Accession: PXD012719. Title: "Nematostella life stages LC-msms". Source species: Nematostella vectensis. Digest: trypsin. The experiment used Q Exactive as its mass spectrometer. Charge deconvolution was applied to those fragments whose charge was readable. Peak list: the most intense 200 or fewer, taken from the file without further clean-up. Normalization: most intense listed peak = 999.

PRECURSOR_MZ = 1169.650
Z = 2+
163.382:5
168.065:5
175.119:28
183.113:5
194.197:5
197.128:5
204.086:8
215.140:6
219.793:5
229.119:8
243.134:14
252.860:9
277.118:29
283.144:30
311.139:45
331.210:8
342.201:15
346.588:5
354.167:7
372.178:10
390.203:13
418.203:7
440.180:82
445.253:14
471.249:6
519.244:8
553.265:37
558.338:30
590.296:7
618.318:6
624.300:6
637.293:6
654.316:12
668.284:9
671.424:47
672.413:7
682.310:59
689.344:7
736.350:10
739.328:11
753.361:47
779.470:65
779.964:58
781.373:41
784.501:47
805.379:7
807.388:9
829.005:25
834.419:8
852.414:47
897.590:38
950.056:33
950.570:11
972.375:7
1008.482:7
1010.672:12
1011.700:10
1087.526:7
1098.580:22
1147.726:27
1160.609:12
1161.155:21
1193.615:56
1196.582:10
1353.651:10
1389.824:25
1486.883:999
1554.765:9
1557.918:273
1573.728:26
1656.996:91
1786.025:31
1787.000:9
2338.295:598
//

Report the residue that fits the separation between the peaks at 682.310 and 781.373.
The match is valine (V): gap 99.063, residue mass 99.068.

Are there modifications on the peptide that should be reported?
Nope.

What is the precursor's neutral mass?
2337.285 Da, i.e. (m/z − 1.00728) × 2.

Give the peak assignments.
  175.12 y1 +R
  331.21 y3 +GV
  445.25 y4 +N
  558.34 y5 +L
  671.42 y6 +L
  784.50 y7 +L
  897.59 y8 +L
  1010.67 y9 +L
  1147.73 y10 +H
  1389.82 y13 +GGQ
  1486.88 y14 +P
  1557.92 y15 +A
  779.47 y15++
  1657.00 y16 +V
  829.01 y16++
  1786.03 y17 +E
  950.06 y18++ +L
  311.14 b2 +YF
  440.18 b3 +E
  553.27 b4 +L
  682.31 b5 +E
  781.37 b6 +V
  852.41 b7 +A
  1554.77 b14
  834.42 b7-H2O
  283.14 a2
  654.32 a5
  1161.16 precursor-NH3++
  2338.30 precursor
  215.14 internal EL-CO
  229.12 internal EV
  243.13 internal EL
  277.12 internal FE
  342.20 internal LEV
  354.17 internal ELE-H2O
  372.18 internal ELE
  390.20 internal FEL
  519.24 internal FELE

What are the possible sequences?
{"YFELEVAPGGQHLLLLLNGVR": "99%"}

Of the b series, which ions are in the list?
b2, b3, b4, b5, b6, b7 and b14.